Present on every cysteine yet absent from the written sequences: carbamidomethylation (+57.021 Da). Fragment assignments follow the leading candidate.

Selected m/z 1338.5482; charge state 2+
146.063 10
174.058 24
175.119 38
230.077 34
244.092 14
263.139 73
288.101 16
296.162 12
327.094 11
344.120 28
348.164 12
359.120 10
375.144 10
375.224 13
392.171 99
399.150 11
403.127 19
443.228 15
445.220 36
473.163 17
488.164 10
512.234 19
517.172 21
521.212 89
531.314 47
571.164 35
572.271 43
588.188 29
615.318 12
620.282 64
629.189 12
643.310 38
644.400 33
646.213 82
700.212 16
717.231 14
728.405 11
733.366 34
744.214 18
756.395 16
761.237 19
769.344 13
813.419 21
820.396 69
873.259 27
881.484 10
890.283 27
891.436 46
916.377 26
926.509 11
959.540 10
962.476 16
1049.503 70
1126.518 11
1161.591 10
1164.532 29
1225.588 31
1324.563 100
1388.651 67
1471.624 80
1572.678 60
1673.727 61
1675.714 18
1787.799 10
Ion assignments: a1+ 146.063; b1+ 174.058; y1+ 175.119; int ND 230.077; int NE 244.092; b2+ 288.101; int NDN 344.120; int DNE 359.120; y3-NH3+ 375.144; y3+ 392.171; b3+ 403.127; int NDNE 473.163; int NEDE 488.164; b4+ 517.172; y4+ 521.212; y5+ 620.282; b5-NH3+ 629.189; b5+ 646.213; y6+ 733.366; b6-NH3+ 744.214; b6+ 761.237; y7+ 820.396; b7-NH3+ 873.259; b7+ 890.283; y8+ 891.436; y9+ 962.476; y10+ 1049.503; y11+ 1164.532; y12+ 1324.563; y13+ 1471.624; y14+ 1572.678; y15+ 1673.727
Putative peptide: [+42.0106]-MNDNEDELTTFCDSAASLVEGCR [99%]
Mods: acetylation on the N-terminus
Elemental formula: C106H166N30O45S3
Theoretical neutral mass: 2675.0785 Da
Error: +1.2 ppm
Intensity explained: 63%
Bonds covered: 21 of 22
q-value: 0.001
Species: Spodoptera frugiperda
Neutral mass: 2675.082 Da
Order taken from the database: G21-C22

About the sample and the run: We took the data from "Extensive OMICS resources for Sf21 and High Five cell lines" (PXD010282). The study's record names Spodoptera frugiperda and Trichoplusia ni. Recorded for this sample: strain: Sf21; material: cells; extract: tryptic peptides, high pH reversed-phase prefractionated; method: MaxQuant Andromeda peak list, HCD FTMS. Proteins were digested with trypsin. Fragment peaks have been charge-reduced to 1+ wherever their charge could be determined.